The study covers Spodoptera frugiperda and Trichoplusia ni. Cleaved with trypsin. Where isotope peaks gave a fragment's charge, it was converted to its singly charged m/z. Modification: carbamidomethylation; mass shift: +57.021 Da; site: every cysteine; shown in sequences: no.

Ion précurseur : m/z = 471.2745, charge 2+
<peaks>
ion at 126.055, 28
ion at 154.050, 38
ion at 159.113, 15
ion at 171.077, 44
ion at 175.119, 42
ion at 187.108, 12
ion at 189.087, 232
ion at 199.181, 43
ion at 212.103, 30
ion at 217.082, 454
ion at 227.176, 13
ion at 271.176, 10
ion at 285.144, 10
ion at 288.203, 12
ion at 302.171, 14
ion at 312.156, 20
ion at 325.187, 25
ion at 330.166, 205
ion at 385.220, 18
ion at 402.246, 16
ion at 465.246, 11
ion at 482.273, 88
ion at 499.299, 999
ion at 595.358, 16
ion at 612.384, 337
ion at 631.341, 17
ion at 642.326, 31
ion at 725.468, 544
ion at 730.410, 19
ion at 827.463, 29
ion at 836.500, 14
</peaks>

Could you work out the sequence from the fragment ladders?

The precursor has m/z 471.2745 and charge 2+, which gives a neutral mass of 940.534 Da.

We read the y series from the C-terminus, starting from water plus a proton (19.018):
y1 175.119: +156.101 = R
y2 288.203: +113.084 = L/I
y3 402.246: +114.043 = N
y4 499.299: +97.053 = P
y5 612.384: +113.085 = L/I
y6 725.468: +113.084 = L/I
From the end of the y ladder to the whole peptide (MH+): 216.07 = possibly D + T, or E + S

From a start of one proton (1.007), the b ions read from the N-terminal end:
b2 217.082: +216.075 = possibly D + T, or E + S
b3 330.166: +113.084 = L/I

Combined: [216.075]LLPNLR. These steps give only the mass of each gap. Mass does not tell L from I, so L stands for either.

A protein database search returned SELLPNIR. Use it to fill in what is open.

216.075 = SE (calculated 216.075)
Calculated mass 940.534 Da; observed 940.534 Da.

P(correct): 0.99
Explained peaks:
- 175.119: y1
- 189.087: a2
- 199.181: int. LL-CO
- 212.103: int. PN
- 217.082: b2
- 227.176: int. LL
- 271.176: y2-NH3
- 288.203: y2
- 302.171: a3
- 312.156: b3-H2O
- 325.187: int. LPN
- 330.166: b3
- 385.220: y3-NH3
- 402.246: y3
- 482.273: y4-NH3
- 499.299: y4
- 595.358: y5-NH3
- 612.384: y5
- 725.468: y6
- 836.500: y7-H2O